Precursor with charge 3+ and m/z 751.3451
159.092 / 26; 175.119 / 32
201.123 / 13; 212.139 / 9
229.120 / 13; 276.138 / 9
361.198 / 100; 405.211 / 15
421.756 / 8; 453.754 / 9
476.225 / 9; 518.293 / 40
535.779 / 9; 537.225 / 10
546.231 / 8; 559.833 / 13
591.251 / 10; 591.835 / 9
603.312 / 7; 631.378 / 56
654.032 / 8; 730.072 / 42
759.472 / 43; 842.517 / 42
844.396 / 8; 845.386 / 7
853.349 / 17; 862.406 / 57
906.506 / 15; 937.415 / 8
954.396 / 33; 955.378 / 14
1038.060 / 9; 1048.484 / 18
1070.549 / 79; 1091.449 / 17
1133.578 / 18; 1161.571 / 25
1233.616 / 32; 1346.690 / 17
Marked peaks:
mz,ion
175.119,y1 +R
361.198,y2 +W
476.225,y3 +D
591.251,y4 +D
853.349,y6 +FD
954.396,y7 +T
1091.449,y8 +H
546.231,y8++
862.406,b7
1048.484,b8 +W
1161.571,b9 +L
537.225,y8-H2O++
844.396,b7-H2O
845.386,b7-NH3
937.415,b15-H2O++
1133.578,a9
159.092,Imm-W
Possible peptides:
1. QRDLFSDWLHTFDDDWR (confident, 99%)
Molecular formula: C102H138N28O31
Precursor mass error: +2.3 ppm
Intensity explained: 44%
Bond coverage: 9 of 16
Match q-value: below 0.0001
Protein match: SHSP domain-containing protein (DPMN_089062, A0A9D4KV85)
Residues: 19-35
Organism: Dreissena polymorpha
Precursor neutral mass: 2251.013 Da
Residues whose order the peaks leave open: Q1-D7, F12-D13
Probably mixed in: LDLAGRDLTDYLM(ox)KILTER, 3+, precursor 751.40. Ions: b2 229.120, y3 405.211, y4 518.293, y5 631.378, y6 759.472, y7 906.506, b10 1070.549, b11 1233.616, b12 1346.690

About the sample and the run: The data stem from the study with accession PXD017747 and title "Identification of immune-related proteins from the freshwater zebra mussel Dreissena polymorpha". The sample derives from Dreissena polymorpha. The peptides come from proteins digested with trypsin. The spectra were recorded on Q Exactive HF.